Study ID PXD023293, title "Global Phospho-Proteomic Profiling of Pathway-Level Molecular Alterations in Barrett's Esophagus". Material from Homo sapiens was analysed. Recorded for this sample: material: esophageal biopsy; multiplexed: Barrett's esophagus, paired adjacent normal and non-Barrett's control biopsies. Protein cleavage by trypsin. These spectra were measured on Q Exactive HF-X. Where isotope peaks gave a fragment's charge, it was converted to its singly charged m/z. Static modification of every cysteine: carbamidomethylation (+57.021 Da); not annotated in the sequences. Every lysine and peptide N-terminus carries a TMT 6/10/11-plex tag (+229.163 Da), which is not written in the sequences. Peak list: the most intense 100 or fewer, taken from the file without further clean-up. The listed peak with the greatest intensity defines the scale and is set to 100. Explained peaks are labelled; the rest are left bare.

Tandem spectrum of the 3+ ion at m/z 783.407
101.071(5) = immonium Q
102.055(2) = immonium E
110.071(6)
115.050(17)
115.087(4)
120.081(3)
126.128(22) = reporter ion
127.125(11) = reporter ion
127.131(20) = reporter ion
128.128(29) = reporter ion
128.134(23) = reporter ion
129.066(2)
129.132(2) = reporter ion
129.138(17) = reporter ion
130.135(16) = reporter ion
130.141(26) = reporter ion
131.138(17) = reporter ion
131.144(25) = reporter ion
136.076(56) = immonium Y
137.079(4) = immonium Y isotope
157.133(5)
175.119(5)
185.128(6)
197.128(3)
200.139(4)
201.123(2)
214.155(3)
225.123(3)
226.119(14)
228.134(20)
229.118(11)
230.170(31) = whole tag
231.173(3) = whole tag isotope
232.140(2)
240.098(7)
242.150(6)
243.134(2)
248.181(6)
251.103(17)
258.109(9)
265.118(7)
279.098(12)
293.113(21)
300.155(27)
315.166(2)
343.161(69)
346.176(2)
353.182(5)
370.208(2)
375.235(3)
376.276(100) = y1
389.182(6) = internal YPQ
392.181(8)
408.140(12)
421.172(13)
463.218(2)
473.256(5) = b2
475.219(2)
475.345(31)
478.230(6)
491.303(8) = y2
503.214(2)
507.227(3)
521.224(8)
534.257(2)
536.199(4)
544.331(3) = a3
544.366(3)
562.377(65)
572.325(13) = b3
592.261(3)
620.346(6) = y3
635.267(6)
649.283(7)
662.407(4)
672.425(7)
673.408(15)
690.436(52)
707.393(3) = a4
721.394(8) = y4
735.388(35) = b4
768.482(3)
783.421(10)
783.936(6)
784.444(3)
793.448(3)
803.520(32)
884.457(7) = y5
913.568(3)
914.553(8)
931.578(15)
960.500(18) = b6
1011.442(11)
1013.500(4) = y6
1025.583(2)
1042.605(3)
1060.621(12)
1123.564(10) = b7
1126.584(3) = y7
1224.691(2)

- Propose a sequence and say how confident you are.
  DQVYPQYVIEYTEDK - 0.99